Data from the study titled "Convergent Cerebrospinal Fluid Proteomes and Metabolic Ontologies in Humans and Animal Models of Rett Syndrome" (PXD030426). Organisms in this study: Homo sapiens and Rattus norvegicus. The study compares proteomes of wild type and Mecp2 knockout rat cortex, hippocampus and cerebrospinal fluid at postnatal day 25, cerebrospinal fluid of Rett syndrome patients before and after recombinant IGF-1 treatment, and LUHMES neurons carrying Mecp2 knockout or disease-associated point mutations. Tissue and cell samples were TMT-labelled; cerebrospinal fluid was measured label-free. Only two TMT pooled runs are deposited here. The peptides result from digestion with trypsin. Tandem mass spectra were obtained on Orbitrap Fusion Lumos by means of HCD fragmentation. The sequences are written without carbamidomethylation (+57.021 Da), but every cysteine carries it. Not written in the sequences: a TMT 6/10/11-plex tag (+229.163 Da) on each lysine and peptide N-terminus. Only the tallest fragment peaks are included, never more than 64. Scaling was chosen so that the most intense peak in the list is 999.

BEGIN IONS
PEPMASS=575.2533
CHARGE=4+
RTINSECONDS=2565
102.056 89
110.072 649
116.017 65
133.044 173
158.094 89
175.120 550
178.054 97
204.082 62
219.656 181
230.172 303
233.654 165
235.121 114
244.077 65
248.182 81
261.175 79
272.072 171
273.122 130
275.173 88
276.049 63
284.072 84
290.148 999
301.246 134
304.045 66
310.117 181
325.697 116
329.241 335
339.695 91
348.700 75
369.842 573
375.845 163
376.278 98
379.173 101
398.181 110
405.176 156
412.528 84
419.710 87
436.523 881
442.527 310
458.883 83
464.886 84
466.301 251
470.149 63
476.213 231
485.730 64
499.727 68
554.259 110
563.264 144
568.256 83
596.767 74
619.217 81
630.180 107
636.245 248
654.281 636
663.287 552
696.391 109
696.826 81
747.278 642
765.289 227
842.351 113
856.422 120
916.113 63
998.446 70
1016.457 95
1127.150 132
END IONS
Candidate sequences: no peptide assigned
Precursor neutral mass: 2296.984 Da